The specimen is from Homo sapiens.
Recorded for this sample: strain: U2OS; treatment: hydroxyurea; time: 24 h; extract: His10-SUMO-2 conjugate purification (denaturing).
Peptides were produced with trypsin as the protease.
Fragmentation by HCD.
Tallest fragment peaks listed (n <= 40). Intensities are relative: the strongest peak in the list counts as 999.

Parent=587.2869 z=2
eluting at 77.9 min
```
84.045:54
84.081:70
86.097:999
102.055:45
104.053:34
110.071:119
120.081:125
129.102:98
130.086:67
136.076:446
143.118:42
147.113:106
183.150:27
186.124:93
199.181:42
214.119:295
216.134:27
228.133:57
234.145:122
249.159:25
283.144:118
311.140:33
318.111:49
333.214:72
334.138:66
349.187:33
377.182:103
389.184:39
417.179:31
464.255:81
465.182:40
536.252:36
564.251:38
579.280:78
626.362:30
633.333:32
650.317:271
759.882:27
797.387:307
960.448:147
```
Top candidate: (carb)-GIYFADMVSK
Est. probability: 0.99
Runners-up: none
Calculated monoisotopic mass: 1172.5536 Da
Precursor error: +4.8 ppm
Intensity explained: 86%
Bonds covered: 8 of 9
Protein match: Poly [ADP-ribose] polymerase 1 (PARP1, P09874)
Location: 894-903
Precursor neutral mass: 1172.559 Da
Order not shown by the fragments: G1-I2
Peak annotations: 84.081 imm K-NH3, 86.097 imm L/I, 104.053 imm M, 120.081 imm F, 129.102 y1-H2O, 130.086 y1-NH3, 136.076 imm Y, 147.113 y1, 186.124 a2, 214.119 b2, 216.134 y2-H2O, 234.145 y2, 283.144 internal YF-CO, 311.140 internal YF, 318.111 internal ADM, 333.214 y3, 334.138 internal FAD, 349.187 a3, 377.182 b3, 417.179 internal ADMV, 464.255 y4, 465.182 internal FADM, 579.280 y5, 650.317 y6, 797.387 y7, 960.448 y8